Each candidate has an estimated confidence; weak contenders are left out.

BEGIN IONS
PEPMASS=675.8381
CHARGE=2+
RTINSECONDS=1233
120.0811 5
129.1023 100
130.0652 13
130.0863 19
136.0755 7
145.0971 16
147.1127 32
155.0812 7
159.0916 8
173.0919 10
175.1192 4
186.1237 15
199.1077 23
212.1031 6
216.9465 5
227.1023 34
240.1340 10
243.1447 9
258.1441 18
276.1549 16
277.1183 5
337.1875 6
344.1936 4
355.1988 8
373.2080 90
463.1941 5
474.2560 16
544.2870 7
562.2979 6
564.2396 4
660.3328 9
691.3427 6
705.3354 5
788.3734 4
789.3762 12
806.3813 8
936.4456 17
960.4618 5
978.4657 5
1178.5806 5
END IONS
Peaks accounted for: 147.11 = y1 | 276.15 = y2 | 373.21 = y3 | 474.26 = y4 | 660.33 = y5 | 789.38 = y6 | 936.45 = y7 | 1178.58 = y10 | 173.09 = b2 | 562.30 = b6 | 691.34 = b7 | 978.47 = b9 | 129.10 = y1-H2O | 130.09 = y1-NH3 | 258.14 = y2-H2O | 355.20 = y3-H2O | 155.08 = b2-H2O | 212.10 = b3-H2O | 544.29 = b6-H2O | 960.46 = b9-H2O | 145.10 = a2 | 186.12 = int(GK) | 199.11 = int(TP) | 227.10 = int(PE) | 243.14 = int(GGK) | 277.12 = int(FE) | 344.19 = int(TGGK) | 463.19 = int(FEW) | 120.08 = imm F | 159.09 = imm W
Sequence: ATGGKFEWTPEK (near certain)
Modified residues: none | Formula: C62H91N15O19 | Precursor error: +0.1 ppm | Termini: one end was not made by the enzyme

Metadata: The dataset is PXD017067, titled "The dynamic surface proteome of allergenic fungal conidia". Sample conditions: organism: Alternaria alternata; material: resting conidia. The peptides result from digestion with trypsin. MS instrument: Q Exactive.